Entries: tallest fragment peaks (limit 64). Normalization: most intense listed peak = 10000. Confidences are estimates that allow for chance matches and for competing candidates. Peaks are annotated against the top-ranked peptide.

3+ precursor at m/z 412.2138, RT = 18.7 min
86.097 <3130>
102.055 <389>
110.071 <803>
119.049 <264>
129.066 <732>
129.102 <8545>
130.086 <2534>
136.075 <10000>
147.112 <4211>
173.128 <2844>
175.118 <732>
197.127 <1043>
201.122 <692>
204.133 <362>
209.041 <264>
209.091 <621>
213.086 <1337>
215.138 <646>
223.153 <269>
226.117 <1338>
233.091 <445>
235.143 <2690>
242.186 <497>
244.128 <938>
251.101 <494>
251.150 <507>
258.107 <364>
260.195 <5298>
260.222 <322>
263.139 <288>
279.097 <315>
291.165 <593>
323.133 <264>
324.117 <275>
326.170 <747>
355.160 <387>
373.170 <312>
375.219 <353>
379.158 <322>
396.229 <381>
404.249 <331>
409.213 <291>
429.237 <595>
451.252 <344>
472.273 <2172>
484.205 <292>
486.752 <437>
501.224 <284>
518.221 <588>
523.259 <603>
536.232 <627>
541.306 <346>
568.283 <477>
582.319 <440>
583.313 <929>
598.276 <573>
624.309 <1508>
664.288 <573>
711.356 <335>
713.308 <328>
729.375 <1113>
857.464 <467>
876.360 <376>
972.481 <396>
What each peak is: 86.097 Imm-L/I, 102.055 Imm-E, 129.102 y1-H2O+, 130.086 y1-NH3+, 136.075 Imm-Y, 147.112 y1+, 213.086 int(PD), 226.117 int(QP), 235.143 a2+, 242.186 y2-H2O+, 244.128 int(DK), 251.101 int(YD-CO), 258.107 int(EQ), 260.195 y2+, 263.139 b2+, 279.097 int(YD), 326.170 int(PDL), 355.160 int(EQP), 373.170 int(DKE), 375.219 y3+, 429.237 y7++, 472.273 y4+, 486.752 y8++, 501.224 int(DKEQ), 536.232 int(YDKE), 568.283 y9++, 582.319 y5-H2O+, 583.313 y5-NH3+, 711.356 y6-H2O+, 729.375 y6+, 857.464 y7+, 972.481 y8+
ID: VYDKEQPDLK
ID confidence: confident, 99%
Other candidates: none close
Matched intensity: 74%
Cleavages seen: 8 of 9
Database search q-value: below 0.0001
Protein: Plastocyanin-like domain-containing protein (NITMOv2_3660, A0A0K2GHG0)
Residues: 1193-1202
Precursor neutral mass: 1233.620 Da

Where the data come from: This sample is of Nitrospira moscoviensis origin. Sample conditions: run type: fraction series; strain: M-1; genome: NZ_CP011801.1; material: cells; medium: NOB mineral salts medium with nitrite; setting: membrane bioreactor, steady state; extract: soluble protein fraction, high pH reversed-phase fractionated; fraction: high pH fraction 8. Proteolysis was carried out with trypsin. Mass spectrometer used: Q Exactive.